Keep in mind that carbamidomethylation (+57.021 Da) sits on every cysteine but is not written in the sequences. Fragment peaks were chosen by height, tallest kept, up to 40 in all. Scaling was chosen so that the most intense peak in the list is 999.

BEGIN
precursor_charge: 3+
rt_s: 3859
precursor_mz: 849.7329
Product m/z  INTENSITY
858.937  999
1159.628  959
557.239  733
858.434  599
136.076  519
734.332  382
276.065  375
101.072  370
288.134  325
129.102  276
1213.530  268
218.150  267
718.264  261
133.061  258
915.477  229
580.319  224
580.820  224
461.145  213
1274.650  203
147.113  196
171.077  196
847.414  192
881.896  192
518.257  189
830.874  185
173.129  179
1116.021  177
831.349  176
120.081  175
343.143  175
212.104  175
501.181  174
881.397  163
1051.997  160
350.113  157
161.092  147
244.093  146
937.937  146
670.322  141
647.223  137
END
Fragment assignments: y1 147.113, y2 218.150, y5 518.257, y7 734.332, y8 847.414, y15²⁺ 830.874, y16²⁺ 881.397, y17²⁺ 937.937, y19²⁺ 1051.997, y20²⁺ 1116.021, y1-H2O 129.102, b2-H2O 171.077, a2 161.092, immonium Q 101.072, immonium Y 136.076, y16²⁺ isotope 881.896
Proposed peptide: STQQDLLTSIYNEGQISEANDAK, carrying a sodium ion in place of a proton (+21.982 Da) at an undetermined site
Confidence: 40%

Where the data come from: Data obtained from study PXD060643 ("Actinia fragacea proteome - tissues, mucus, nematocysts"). The sample material stems from Actinia fragacea. Conditions of this sample: extract: SDT buffer protein extract, trypsin digest. Cleaved with trypsin. MS instrument: Q Exactive HF | fragmentation: HCD.